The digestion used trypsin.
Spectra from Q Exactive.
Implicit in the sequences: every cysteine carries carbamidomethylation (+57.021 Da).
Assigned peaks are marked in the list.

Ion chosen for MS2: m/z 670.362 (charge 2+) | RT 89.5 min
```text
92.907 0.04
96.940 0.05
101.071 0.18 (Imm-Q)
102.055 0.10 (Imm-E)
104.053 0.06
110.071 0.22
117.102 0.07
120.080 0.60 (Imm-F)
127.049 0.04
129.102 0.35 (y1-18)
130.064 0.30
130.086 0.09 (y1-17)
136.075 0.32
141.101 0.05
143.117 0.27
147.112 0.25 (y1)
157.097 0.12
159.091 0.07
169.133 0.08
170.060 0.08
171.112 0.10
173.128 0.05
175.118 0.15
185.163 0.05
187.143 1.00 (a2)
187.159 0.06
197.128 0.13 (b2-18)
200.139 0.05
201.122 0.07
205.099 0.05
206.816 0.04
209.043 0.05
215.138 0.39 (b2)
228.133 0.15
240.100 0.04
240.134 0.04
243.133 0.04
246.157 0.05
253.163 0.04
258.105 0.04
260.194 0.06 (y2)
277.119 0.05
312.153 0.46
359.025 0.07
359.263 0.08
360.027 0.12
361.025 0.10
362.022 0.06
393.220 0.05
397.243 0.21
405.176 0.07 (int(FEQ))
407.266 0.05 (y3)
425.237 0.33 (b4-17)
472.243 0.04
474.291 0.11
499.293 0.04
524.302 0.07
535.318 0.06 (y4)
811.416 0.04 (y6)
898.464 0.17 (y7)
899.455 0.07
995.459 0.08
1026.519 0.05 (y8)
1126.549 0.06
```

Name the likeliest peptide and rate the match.
TIVQSFEQFIK
Conf.: 0.99